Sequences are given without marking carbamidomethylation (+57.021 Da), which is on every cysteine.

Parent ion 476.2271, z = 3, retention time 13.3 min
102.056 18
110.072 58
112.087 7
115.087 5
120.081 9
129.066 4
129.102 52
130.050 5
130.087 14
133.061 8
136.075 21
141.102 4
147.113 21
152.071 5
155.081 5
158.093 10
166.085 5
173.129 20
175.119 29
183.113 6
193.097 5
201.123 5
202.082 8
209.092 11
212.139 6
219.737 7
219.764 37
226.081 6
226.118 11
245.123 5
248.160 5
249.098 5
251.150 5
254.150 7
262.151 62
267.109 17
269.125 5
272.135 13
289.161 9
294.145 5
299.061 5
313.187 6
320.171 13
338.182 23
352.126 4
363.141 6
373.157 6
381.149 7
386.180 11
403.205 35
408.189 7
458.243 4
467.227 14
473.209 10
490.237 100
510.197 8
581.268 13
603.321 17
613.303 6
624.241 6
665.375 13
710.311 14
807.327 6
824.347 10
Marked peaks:
175.119 y1
289.161 y2
403.205 y3
490.237 y4
603.321 y5
201.123 b2
338.182 b3
467.227 b4
581.268 b5
710.311 b6
824.347 b7
158.093 y1-17
272.135 y2-17
386.180 y3-17
473.209 y4-17
183.113 b2-18
320.171 b3-18
807.327 b7-17
173.129 a2
202.082 int SN
249.098 int HE-18
251.150 int IH
267.109 int HE
363.141 int HEN-18
381.149 int HEN
510.197 int HENE
102.056 E immonium
110.072 H immonium
112.087 R-17 immonium
Leading candidate: SIHENENISNNR [near certain]
Calculated monoisotopic mass: 1425.6597 Da; Error: -0.1 ppm; Cleavages seen: 10 of 11; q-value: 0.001; From protein: Multidrug resistance protein 1 (PF3D7_0523000, Q7K6A5); Observed mass: 1425.659 Da; Peptide ends: one end was not made by the enzyme; Order taken from the database: S1-I2

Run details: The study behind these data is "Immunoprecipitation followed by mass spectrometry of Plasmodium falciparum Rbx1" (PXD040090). The sample material stems from Plasmodium falciparum 3D7. Interaction partners of the Plasmodium falciparum RING-box protein Rbx1 were identified by Myc-Trap immunoprecipitation from parasites episomally expressing myc-tagged PfRbx1. Wild type D10 parasites processed the same way served as the control, with three experiments each. The sample: genotype: episomal PfRbx1-myc expression; treatment: Myc-Trap immunoprecipitation; extract: anti-Myc immunoprecipitate eluate. The peptides result from digestion with trypsin. Setup: Q Exactive HF, HCD.